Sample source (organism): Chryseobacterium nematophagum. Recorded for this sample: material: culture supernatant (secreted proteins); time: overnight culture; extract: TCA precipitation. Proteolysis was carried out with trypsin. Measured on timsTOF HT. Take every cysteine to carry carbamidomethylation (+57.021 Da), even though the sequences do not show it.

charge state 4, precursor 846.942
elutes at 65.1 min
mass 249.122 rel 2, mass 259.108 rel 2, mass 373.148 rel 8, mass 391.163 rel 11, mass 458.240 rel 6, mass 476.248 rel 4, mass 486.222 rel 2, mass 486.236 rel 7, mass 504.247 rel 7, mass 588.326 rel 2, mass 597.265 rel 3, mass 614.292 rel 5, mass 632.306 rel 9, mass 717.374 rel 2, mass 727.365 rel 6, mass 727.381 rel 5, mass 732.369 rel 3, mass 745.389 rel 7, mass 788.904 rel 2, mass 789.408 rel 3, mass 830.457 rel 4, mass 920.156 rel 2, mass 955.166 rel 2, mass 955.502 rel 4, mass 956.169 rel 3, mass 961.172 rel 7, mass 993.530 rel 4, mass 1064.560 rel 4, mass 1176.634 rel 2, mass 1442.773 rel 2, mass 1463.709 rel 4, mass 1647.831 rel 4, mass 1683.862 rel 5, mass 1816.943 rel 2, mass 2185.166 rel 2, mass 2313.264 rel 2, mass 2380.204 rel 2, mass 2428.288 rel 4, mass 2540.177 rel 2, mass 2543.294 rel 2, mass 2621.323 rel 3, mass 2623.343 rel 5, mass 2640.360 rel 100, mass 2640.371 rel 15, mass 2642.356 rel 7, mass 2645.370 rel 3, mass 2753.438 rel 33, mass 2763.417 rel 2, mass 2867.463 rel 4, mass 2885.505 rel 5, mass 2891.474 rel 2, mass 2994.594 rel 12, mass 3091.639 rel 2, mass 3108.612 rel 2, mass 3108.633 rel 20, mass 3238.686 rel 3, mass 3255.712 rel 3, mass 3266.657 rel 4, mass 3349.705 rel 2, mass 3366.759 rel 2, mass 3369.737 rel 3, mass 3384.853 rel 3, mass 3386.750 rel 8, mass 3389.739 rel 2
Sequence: EFNIQIPDDQAEKITTVGHAIAYIEEVVNK 99%
Theoretical neutral mass: 3383.7249 Da
Matched intensity: 65%
From protein: Acyl carrier protein (acpP, A0A3M7TKA1)
Taxon: Chryseobacterium nematophagum
Explained peaks: 2640.360 = y24, 2753.438 = y25, 2994.594 = y27, 391.163 = b3, 632.306 = b5, 373.148 = b3-18, 961.172 = y26^3, 745.389 = b6, 504.247 = b4, 486.236 = b4-18, 614.292 = b5-18, 727.381 = b6-18, 2623.343 = y24-17, 2428.288 = y22, 993.530 = y8, 1463.709 = b26^2, 1064.560 = y9, 830.457 = y7, 3255.712 = y29, 3238.686 = b29, 2313.264 = y21, 717.374 = y6, 3091.639 = y28-17, 3108.612 = y28, 249.122 = a2, 1442.773 = y13, 588.326 = y5, 259.108 = b2-18, 2543.294 = y23, 2185.166 = y20